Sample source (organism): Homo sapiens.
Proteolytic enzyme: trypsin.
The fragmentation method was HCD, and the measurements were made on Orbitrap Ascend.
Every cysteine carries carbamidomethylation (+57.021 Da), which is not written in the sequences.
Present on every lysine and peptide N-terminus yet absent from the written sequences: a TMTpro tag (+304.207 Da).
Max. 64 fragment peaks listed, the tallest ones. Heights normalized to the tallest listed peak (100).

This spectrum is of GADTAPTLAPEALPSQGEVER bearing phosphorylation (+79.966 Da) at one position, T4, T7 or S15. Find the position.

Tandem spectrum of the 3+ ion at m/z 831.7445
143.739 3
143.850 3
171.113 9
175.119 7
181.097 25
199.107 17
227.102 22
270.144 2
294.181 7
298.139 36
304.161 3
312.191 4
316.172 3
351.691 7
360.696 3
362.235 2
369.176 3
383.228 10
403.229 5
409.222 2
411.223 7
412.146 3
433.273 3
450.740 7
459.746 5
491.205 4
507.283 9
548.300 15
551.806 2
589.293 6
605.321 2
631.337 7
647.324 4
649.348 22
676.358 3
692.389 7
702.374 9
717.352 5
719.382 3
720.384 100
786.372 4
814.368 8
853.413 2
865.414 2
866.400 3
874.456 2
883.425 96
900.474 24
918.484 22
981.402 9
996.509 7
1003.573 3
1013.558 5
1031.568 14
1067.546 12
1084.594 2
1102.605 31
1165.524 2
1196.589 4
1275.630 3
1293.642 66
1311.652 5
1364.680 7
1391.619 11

Judged by b7 at 918.484, b8 at 1031.568 and b9 at 1102.605, the fit is to S15 and not to T7. With the modification on S15 there is a fit to b5 at 720.384, b7 at 918.484 and b9 at 1102.605; with it on T4 there is not. The modified site is S15, giving GADTAPTLAPEALPS(+79.97)QGEVER.

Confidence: near certain, 99%
Identified fragments: {"171.113": "int(PT-CO)", "175.119": "y1", "181.097": "int(PT-H2O)", "199.107": "int(PT)", "227.102": "int(PE)", "270.144": "int(TAP)", "294.181": "int(PTL-H2O)", "298.139": "int(APE)", "304.161": "y2", "312.191": "int(PTL)", "362.235": "b1", "369.176": "int(APEA)", "383.228": "int(APTL)", "403.229": "y3", "411.223": "int(LAPE)", "433.273": "b2", "491.205": "y8(2+)", "548.300": "b3", "589.293": "y5", "631.337": "b4-H2O", "647.324": "y12-H3PO4(2+)", "649.348": "b4", "692.389": "a5", "702.374": "b5-H2O", "717.352": "y6", "720.384": "b5", "786.372": "y7-H3PO4", "883.425": "y8-H3PO4", "900.474": "b7-H2O", "918.484": "b7", "981.402": "y8", "996.509": "y9-H3PO4", "1003.573": "a8", "1013.558": "b8-H2O", "1031.568": "b8", "1067.546": "y10-H3PO4", "1084.594": "b9-H2O", "1102.605": "b9", "1165.524": "y10", "1196.589": "y11-H3PO4", "1293.642": "y12-H3PO4", "1364.680": "y13-H3PO4", "1391.619": "y12"}